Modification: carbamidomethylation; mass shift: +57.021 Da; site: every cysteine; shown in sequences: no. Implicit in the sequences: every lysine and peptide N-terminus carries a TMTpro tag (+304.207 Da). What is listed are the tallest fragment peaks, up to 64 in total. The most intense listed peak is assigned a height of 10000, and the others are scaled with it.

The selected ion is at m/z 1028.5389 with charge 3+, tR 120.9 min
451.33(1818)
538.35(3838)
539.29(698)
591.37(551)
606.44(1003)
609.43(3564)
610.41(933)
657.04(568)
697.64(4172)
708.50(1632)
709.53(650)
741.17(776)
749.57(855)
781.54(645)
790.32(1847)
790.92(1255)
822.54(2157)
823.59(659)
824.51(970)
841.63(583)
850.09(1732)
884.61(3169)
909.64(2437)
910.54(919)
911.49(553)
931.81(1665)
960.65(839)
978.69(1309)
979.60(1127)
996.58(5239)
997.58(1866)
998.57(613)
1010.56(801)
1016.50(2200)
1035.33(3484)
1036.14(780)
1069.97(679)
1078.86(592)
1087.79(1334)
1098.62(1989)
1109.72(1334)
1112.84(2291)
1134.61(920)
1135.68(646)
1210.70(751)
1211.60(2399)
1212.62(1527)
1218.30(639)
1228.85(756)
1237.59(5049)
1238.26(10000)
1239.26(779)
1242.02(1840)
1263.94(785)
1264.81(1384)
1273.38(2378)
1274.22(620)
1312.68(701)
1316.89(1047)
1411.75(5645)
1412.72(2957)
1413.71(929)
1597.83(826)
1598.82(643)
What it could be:
#1 M(ox)SGDLSSNVTVSVTSSTISSNVASK with an M+1 precursor | 90%
PTMs: oxidation on M1
Formula: C115[13C]14H222N30[15N]4O49S
Theoretical neutral mass: 3081.5997 Da
Backbone bonds with an ion: 16 of 24
Protein's organism: Homo sapiens
Precursor neutral mass: 3082.595 Da (M+1 peak)
Ion assignments: 451.33: y1; 538.35: y2; 591.37: y3-H2O; 609.43: y3; 610.41: y3 iso1; 708.50: y4; 709.53: y4 iso1; 822.54: y5; 823.59: y5 iso1; 824.51: b5; 850.09: b14++; 884.61: b15-H2O++; 909.64: y6; 910.54: y6 iso1; 911.49: b6; 978.69: b17-H2O++ or y7-H2O; 996.58: y7; 997.58: y7 iso1; 1035.33: b18-H2O++; 1087.79: b19++; 1109.72: y8; 1210.70: y9; 1211.60: b9; 1212.62: b9 iso1; 1228.85: b22-H2O++; 1237.59: b22++; 1273.38: b23++; 1312.68: b10; 1316.89: b24++; 1411.75: b11; 1412.72: b11 iso1; 1597.83: b13; 1598.82: b13 iso1

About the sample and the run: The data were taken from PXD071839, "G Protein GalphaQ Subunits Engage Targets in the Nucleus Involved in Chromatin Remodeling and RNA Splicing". Sample origin: Homo sapiens. Sample details: strain: HEK293A; material: cells; extract: streptavidin pulldown of biotinylated proteins; multiplexed conditions: Galphaq(Q209L)-TurboID, Galphaq(wild type)-TurboID, TurboID-CaaX control. The digest was prepared with trypsin. Precursors were fragmented using CID; instrument: Orbitrap Fusion. Fragments were measured at unit resolution, so match them within 0.5 m/z.